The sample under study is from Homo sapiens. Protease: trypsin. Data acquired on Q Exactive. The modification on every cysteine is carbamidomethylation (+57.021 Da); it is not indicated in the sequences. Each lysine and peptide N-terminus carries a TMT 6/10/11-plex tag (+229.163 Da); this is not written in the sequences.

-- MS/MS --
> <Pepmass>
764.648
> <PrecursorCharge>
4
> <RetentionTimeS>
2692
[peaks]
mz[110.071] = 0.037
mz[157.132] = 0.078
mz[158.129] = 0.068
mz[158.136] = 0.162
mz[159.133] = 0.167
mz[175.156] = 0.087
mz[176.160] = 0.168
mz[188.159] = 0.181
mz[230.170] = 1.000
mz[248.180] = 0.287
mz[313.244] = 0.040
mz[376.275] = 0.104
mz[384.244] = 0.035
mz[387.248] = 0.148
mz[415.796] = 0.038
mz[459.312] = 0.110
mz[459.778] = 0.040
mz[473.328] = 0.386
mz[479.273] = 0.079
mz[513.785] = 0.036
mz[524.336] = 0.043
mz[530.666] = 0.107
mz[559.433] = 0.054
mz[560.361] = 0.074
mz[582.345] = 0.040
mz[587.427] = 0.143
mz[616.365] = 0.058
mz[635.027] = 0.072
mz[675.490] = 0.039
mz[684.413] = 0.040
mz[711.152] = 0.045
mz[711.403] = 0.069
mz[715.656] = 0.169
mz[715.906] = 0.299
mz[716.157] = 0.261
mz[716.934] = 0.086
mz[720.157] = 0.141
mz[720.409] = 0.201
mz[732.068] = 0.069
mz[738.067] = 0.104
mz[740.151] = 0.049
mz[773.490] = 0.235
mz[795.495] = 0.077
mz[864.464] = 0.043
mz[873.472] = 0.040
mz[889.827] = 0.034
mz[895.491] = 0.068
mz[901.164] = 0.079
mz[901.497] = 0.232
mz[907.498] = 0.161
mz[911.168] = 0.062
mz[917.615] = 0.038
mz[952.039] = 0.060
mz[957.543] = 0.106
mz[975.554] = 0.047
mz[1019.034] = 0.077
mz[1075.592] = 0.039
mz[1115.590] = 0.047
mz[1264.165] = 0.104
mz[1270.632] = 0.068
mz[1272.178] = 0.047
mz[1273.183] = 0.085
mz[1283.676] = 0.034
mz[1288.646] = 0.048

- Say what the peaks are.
  intact tag = 230.170; y1 = 376.275; b3++ = 387.248; y3++ = 415.796; y4++ = 459.312; y2 = 473.328; b5-H3PO4++ = 479.273; y8+++ = 530.666; a1 = 559.433; b1 = 587.427; p-H3PO4++++ = 740.151; b3 = 773.490; y8++ = 795.495; y4 = 917.615; y11-H3PO4++ = 952.039; b5-H3PO4 = 957.543

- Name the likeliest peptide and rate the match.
  KADS[Phospho]DS[Phospho]EDKGEESKPK
Estimated confidence: near certain, 98%
Close rivals: none in contention

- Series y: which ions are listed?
  y1, y2, y3, y4 and y8.